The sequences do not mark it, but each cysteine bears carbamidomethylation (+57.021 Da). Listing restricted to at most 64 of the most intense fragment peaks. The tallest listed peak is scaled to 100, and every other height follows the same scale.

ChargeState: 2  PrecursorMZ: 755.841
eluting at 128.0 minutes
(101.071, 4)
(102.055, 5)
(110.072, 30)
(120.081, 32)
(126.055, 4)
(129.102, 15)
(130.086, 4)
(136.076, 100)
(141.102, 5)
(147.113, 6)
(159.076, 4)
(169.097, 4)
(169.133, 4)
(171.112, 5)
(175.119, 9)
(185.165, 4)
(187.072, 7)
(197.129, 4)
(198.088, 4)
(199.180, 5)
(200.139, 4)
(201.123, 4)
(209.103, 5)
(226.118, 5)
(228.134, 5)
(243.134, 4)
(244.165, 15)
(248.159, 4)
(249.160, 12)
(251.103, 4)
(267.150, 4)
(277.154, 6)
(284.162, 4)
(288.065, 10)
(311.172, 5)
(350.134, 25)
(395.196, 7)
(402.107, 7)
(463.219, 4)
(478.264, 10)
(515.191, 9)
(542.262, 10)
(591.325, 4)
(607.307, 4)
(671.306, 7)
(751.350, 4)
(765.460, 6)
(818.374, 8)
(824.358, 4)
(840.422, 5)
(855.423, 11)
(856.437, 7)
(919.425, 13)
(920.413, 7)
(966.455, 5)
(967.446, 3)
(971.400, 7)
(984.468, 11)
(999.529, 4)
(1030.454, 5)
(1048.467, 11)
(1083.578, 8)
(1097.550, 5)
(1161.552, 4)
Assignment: ADYLETFEFM[Oxidation]TK - 99%
Intensity explained: 60%
Bonds covered: 10 of 11
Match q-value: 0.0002
Source protein: Isocitrate dehydrogenase [NADP] (AaeL_AAEL000746, Q17NB5)
Residues: 388-399
Species: Aedes aegypti
Identified fragments: 147.113 is y1, 248.159 is y2, 395.196 is y3, 542.262 is y4, 671.306 is y5, 818.374 is y6, 919.425 is y7, 1048.467 is y8, 1161.552 is y9, 187.072 is b2, 350.134 is b3, 463.219 is b4, 129.102 is y1-H2O, 130.086 is y1-NH3, 478.264 is y4-CH4SO, 607.307 is y5-CH4SO, 855.423 is y7-CH4SO, 984.468 is y8-CH4SO, 1030.454 is y8-H2O, 1097.550 is y9-CH4SO, 159.076 is a2, 243.134 is internal LE, 249.160 is internal YL-CO, 277.154 is internal YL, 102.055 is Imm-E, 120.081 is Imm-F, 136.076 is Imm-Y

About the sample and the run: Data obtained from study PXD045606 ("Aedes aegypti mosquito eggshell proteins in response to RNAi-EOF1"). Species: Aedes aegypti aegypti. Sample conditions: material: eggshell from mature ovarian follicles; extract: 6 M guanidine hydrochloride extraction, gel band; time: 4 days after blood meal. Protease used: trypsin. Measurements were performed with Q Exactive Plus as the instrument.